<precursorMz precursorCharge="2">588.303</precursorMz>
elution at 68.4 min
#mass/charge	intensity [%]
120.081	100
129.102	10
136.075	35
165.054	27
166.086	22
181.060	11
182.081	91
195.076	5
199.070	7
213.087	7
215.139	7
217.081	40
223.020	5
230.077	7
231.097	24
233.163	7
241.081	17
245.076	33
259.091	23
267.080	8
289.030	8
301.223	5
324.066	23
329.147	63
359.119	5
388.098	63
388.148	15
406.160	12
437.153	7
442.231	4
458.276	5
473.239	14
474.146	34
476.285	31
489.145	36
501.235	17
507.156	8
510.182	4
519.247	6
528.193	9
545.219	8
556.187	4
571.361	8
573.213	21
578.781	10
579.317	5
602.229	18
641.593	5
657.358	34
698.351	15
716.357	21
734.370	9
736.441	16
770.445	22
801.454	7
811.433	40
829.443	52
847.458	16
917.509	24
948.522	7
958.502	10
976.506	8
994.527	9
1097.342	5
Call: EEFIKSIFY (0.99)
Modified residues: none; Matched intensity: 51%; Protein: DNA repair and recombination protein RAD54B (RAD54B, Q9Y620); Order not fixed by the main ion series: K5-S6
Ions assigned: 120.081 -> immonium F, 182.081 -> y1, 329.147 -> y2, 829.443 -> b7-H2O, 136.075 -> immonium Y, 657.358 -> y5, 476.285 -> internal FIKS, 917.509 -> y7, 231.097 -> a2, 259.091 -> b2, 770.445 -> y6, 716.357 -> b6-H2O, 501.235 -> b4-H2O, 241.081 -> b2-H2O, 847.458 -> b7, 388.148 -> b3-H2O, 406.160 -> b3, 994.527 -> b8, 734.370 -> b6, 976.506 -> b8-H2O, 519.247 -> b4, 442.231 -> y3

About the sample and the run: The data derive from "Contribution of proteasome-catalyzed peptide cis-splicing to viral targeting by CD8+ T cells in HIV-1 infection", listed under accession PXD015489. Species of origin: Homo sapiens. Experimental condition: strain: C8166; material: T cell line cells; treatment: HIV-1 IIIB infection; extract: HLA class I-bound peptides (W6/32 immunoprecipitation). These are peptides measured without any protease digest. Recorded on Orbitrap Fusion Lumos.